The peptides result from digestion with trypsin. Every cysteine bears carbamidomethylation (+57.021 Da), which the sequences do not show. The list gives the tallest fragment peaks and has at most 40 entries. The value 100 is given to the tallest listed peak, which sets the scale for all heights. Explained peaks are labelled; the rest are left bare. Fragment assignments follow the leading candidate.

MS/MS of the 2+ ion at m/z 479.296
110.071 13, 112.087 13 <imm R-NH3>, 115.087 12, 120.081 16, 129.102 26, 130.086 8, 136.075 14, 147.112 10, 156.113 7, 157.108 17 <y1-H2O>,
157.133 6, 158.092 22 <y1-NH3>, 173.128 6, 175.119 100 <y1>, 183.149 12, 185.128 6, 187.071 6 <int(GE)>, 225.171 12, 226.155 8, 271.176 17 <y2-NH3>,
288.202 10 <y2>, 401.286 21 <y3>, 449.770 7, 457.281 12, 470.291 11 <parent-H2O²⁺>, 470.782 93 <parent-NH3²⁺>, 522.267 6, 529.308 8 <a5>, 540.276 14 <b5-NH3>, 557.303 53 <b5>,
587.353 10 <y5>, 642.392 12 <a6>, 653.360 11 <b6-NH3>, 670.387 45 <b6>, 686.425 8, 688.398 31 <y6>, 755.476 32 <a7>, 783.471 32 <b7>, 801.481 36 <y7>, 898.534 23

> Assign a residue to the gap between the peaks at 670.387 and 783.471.
The peaks are 113.084 apart, matching leucine or isoleucine (L/I) with residue mass 113.084.

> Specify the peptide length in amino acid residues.
Number of residues: 8.

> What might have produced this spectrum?
RLTGEILR
ID confidence: 0.99
Alternative assignments: none close

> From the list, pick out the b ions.
b5, b6 and b7.

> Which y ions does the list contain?
y1, y2, y3, y5, y6 and y7.

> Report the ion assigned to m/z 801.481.
For m/z 801.481, the assignment is y7: the last 7 residues (LTGEILR), charge 1+.